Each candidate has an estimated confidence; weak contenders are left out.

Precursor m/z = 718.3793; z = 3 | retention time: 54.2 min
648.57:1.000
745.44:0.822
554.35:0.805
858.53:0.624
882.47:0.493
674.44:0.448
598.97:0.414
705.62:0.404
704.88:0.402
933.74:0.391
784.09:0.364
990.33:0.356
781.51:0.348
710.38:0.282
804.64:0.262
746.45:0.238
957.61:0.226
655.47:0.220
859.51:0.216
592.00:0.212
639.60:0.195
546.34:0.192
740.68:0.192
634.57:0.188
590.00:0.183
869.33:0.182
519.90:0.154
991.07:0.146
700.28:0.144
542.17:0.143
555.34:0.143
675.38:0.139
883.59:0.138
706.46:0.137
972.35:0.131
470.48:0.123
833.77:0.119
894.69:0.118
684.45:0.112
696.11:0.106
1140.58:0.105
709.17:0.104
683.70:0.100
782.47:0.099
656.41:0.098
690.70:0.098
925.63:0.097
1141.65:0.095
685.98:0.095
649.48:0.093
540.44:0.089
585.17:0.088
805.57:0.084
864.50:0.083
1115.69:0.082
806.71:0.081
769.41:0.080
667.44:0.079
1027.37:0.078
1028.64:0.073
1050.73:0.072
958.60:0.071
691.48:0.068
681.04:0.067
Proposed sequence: LPYGSAGHGVVSAVLAQEEIR
Chance of being right: 90%
Modifications: none; Chemical formula: C95H153N27O30; Error: -5.4 ppm; Matched intensity: 57%; Bond coverage: 13 of 20; Order not shown by the fragments: Y3-H8, G9-V10
Peak identities: 648.57 -> b14^2 or y19^3; 745.44 -> y6; 554.35 -> b12-18^2; 858.53 -> y7; 674.44 -> y5; 598.97 -> b13^2; 704.88 -> b15^2; 933.74 -> b19^2; 990.33 -> b20^2; 804.64 -> b17^2; 746.45 -> y6 isotope; 957.61 -> y8; 859.51 -> y7 isotope; 546.34 -> y4; 740.68 -> b16^2; 590.00 -> b13-18^2; 519.90 -> b11^2; 675.38 -> y5 isotope; 972.35 -> y19^2; 470.48 -> b10^2; 696.11 -> b15-18^2; 685.98 -> y13^2; 1115.69 -> y10; 1028.64 -> y9; 958.60 -> y8 isotope; 681.04 -> y20^3

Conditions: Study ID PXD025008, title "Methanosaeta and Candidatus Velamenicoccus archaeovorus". Sample details: run type: fraction series; organism: Methanosaeta and Candidatus Velamenicoccus archaeovorus (enrichment culture); material: cells; medium: methanogenic medium with limonene as carbon source; extract: 10 000 S pellet (10kS cells); fraction: gel slice 04. The sample was digested using trypsin. Precursors were fragmented using CID; instrument: LTQ Orbitrap Velos. Fragment masses are of low resolution, good to about 0.5 m/z.